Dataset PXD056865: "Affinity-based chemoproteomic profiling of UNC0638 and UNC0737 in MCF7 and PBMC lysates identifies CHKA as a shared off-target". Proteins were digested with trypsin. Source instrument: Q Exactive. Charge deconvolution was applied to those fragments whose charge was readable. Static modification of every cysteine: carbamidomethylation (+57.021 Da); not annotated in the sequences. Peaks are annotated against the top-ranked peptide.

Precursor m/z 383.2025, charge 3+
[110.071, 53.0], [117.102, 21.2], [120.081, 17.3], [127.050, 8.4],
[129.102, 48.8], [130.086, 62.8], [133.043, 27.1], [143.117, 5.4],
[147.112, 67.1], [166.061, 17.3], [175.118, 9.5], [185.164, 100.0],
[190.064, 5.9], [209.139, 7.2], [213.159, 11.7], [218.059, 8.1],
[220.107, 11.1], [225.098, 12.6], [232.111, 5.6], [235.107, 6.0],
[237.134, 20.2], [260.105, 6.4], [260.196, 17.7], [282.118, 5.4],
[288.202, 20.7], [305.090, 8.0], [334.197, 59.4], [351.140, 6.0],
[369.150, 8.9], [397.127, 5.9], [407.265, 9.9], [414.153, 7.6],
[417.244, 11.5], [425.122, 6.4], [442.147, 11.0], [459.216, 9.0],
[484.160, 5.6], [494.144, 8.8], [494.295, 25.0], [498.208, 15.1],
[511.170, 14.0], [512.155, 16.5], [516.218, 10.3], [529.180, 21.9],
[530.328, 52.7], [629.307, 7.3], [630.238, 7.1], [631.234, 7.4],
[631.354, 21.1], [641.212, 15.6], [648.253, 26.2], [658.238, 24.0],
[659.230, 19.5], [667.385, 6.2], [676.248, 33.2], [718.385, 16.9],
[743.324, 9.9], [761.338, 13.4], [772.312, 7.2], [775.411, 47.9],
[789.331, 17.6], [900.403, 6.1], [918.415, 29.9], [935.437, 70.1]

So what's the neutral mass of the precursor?
By the relation M = (m/z − 1.00728) × 3, M is 1146.586 Da.

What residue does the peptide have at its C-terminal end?
Lysine (K).

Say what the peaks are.
y1+ +K = 147.11, y2+ +I = 260.20, y3+ +F = 407.27, y4+ +S = 494.30, y5+ +H = 631.35, y6+ +S = 718.39, y7+ +G = 775.41, y8+ +C = 935.44, b2+ +LV = 213.16, y1-H2O+ = 129.10, y1-NH3+ = 130.09, y8-NH3+ = 918.42, y8-H2O++ = 459.22, a2+ = 185.16, internal-CG-CO = 190.06, internal-CG = 218.06, internal-SH = 225.10, internal-VC-CO = 232.11, internal-SF = 235.11, internal-VC = 260.11, internal-GSH = 282.12, internal-CGS = 305.09, internal-GSHS = 369.15, internal-CGSH = 442.15, Imm-H = 110.07, Imm-F = 120.08, Imm-C(cam) = 133.04

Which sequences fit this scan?
#1 LVCGSHSFIK: near certain

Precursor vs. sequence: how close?
The theoretical value, m/z 383.2025, yields a relative error of +0.1 ppm.

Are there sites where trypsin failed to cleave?
None present.

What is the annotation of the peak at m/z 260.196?
m/z 260.196 is labelled y2+, which refers to the last 2 residues (IK), charge 1+.

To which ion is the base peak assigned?
Peak m/z 185.164 -> a2+: the first 2 residues (LV), charge 1+, minus CO.